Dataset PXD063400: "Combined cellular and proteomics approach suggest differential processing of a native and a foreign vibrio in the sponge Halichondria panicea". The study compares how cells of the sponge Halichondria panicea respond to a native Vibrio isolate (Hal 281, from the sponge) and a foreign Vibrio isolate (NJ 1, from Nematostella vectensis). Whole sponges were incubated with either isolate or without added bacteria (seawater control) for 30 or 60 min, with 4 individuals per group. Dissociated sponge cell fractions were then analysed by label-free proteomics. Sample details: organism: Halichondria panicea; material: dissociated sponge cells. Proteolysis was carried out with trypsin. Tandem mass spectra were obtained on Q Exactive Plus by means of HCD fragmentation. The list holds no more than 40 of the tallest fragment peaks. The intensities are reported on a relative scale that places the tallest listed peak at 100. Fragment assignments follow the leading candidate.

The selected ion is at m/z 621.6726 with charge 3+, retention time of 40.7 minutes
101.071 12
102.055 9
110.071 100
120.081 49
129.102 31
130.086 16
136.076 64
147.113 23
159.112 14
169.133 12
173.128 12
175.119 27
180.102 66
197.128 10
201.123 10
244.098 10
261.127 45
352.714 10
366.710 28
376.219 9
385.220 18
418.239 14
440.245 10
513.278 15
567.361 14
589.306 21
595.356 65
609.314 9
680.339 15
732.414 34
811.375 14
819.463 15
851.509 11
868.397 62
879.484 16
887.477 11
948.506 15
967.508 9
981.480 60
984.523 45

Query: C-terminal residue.
That is lysine (K).

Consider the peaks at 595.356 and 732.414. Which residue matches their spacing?
For a gap of 137.058, the match is histidine (H), with residue mass 137.059.

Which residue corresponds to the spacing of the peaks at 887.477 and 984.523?
The match is proline (P): gap 97.046, residue mass 97.053.

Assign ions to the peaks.
y1+ +K 147.113, y3+ +TQ 376.219, y4+ +H 513.278, y7+ +NFI 887.477, y8+ +P 984.523, b3+ +IRD 385.220, b5+ +PI 595.356, b6+ +H 732.414, b6++ 366.710, b7+ +F 879.484, b7++ 440.245, y1-H2O+ 129.102, y1-NH3+ 130.086, y3-NH3++ 180.102, y8-NH3+ 967.508, a5+ 567.361, internal PNFIH 609.314, Q immonium 101.071, H immonium 110.071, F immonium 120.081

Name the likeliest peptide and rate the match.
{"IRDPIHFPNFIHTQK": "99%"}

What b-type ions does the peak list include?
b3, b5, b6 and b7.

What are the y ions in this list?
y1, y3, y4, y7 and y8.

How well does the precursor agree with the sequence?
We calculate m/z 621.6723, so the error is +0.4 ppm.